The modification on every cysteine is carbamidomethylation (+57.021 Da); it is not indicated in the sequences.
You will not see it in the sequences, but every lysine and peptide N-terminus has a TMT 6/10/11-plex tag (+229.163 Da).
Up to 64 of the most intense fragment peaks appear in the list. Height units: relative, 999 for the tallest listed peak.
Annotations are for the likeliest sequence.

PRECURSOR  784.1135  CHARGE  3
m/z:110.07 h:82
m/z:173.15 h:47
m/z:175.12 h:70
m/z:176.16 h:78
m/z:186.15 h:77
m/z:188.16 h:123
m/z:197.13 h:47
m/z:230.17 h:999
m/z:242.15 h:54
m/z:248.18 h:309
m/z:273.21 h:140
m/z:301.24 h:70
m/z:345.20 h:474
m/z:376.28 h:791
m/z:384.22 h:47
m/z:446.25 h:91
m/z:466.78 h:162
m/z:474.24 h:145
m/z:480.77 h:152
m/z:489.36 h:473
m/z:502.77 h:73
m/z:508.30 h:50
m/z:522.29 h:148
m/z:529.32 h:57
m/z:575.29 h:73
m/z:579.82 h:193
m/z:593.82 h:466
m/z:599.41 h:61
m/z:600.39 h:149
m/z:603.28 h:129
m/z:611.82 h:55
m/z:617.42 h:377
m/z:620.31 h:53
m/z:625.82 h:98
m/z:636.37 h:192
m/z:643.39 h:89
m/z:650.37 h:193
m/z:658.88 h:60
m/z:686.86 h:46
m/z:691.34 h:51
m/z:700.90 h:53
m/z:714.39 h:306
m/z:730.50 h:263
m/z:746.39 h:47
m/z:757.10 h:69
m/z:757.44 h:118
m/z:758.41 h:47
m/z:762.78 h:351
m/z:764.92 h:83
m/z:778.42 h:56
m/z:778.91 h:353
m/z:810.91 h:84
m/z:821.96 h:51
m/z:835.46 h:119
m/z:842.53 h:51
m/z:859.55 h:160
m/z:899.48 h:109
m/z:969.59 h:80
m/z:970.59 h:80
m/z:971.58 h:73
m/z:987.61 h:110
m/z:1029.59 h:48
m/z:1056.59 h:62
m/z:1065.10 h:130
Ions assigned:
230.17,tag ion
345.20,b1+
376.28,y1+
446.25,a2+
474.24,b2+
480.77,b4++
489.36,y2+
575.29,a3+
599.41,y3-H2O+
600.39,y3-NH3+
603.28,b3+
617.42,y3+
625.82,b6++
730.50,y4+
746.39,b8++
762.78,p-CH4SO+++
810.91,b9++
842.53,y5-NH3+
859.55,y5+
969.59,y6-H2O+
970.59,y6-NH3+
987.61,y6+
Peptide call: DEEKM(ox)E(me)LQEIQLK (0.45); DEEKM(ox)E(me)IQEIQLK (0.45)

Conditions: Organism(s): Mus musculus. Protein cleavage by trypsin. Data were collected with HCD fragmentation on Q Exactive.